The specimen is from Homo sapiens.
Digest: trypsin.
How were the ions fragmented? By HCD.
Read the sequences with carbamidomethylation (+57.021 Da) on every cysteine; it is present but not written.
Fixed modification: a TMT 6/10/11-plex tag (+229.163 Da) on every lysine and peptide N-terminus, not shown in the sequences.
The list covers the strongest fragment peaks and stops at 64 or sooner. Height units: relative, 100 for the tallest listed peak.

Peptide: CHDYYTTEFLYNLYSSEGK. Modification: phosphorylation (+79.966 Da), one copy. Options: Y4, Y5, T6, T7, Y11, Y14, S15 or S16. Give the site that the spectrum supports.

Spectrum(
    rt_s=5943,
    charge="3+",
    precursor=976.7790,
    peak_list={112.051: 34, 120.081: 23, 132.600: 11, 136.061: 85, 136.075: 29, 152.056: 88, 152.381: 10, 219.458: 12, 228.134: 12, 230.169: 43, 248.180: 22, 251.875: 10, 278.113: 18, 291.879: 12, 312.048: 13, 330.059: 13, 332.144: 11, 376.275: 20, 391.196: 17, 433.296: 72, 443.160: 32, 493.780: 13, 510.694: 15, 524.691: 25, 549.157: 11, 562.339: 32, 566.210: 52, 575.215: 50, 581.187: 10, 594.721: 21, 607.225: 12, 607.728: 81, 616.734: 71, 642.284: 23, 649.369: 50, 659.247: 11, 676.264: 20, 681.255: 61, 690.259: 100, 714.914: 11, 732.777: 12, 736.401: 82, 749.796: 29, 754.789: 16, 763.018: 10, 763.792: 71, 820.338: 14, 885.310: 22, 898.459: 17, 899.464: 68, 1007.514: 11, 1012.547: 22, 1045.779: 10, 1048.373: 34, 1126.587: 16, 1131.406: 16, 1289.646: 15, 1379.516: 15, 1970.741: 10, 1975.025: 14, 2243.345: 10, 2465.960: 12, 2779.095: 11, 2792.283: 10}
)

The location is Y4: CHDY[Phospho]YTTEFLYNLYSSEGK. A fit to b4(2+) at 443.160 and b4 at 885.310 is obtained with Y4 and not with Y5. Supporting ion data: b4(2+) at 443.160, b5(2+) at 524.691 and b5 at 1048.373. Fit: Y4, not T6. Take b4(2+) at 443.160, b6(2+) at 575.215 and b5 at 1048.373: this evidence fits Y4 and not T7.

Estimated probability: 99%
Annotation:
* 120.081 = imm. F
* 136.075 = imm. Y
* 228.134 = int. NL
* 230.169 = whole tag
* 278.113 = int. YN
* 332.144 = int. TTE
* 376.275 = y1
* 391.196 = int. LYN
* 433.296 = y2
* 443.160 = b4(2+)
* 524.691 = b5(2+)
* 562.339 = y3
* 566.210 = b6-H2O(2+)
* 575.215 = b6(2+)
* 616.734 = b7-H2O(2+)
* 642.284 = b3
* 649.369 = y4
* 681.255 = b8-H2O(2+)
* 690.259 = b8(2+)
* 736.401 = y5
* 754.789 = b9-H2O(2+)
* 763.018 = y16(3+)
* 763.792 = b9(2+)
* 820.338 = b10(2+)
* 885.310 = b4
* 899.464 = y6
* 1012.547 = y7
* 1048.373 = b5
* 1126.587 = y8
* 1131.406 = b6-H2O
* 1289.646 = y9
* 1379.516 = b8